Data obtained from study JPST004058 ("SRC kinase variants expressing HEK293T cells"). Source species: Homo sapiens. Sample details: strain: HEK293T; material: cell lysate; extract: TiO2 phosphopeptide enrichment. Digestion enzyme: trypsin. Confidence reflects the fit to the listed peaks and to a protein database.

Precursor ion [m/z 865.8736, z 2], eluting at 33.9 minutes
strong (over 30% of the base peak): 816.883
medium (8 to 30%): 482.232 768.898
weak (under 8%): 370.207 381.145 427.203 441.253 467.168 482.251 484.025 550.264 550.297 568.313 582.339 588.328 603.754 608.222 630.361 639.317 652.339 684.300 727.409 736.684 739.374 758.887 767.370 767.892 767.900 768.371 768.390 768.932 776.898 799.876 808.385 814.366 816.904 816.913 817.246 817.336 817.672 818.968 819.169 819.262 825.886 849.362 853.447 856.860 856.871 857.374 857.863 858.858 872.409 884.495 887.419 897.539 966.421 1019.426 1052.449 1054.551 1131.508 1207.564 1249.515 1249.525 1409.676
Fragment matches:
427.203 → y3 +S(+79.97)LK
684.300 → y5 +EQ
1249.515 → y10
482.232 → b5
652.339 → b7 +VA
767.370 → b8 +D
1052.449 → y9-H3PO4
739.374 → a8
816.883 → prec-H3PO4++
856.871 → prec-H2O++
857.374 → prec-NH3++
Putative peptide: HSSGIVADLS(+79.97)EQS(+79.97)LK
Certainty: 90%
Modified residues: phosphorylation on S10 and phosphorylation on S13; Formula: C66H113N19O31P2; Precursor mass error: +0.1 ppm; Matched intensity: 42%; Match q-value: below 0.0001; Protein match: Protein phosphatase 1 regulatory subunit 7 (PPP1R7, Q15435); Position in protein: 35-49; Species: Homo sapiens; Order not shown by the fragments: H1-I5, V6-A7, L9-S10, E11-Q12, S13-K15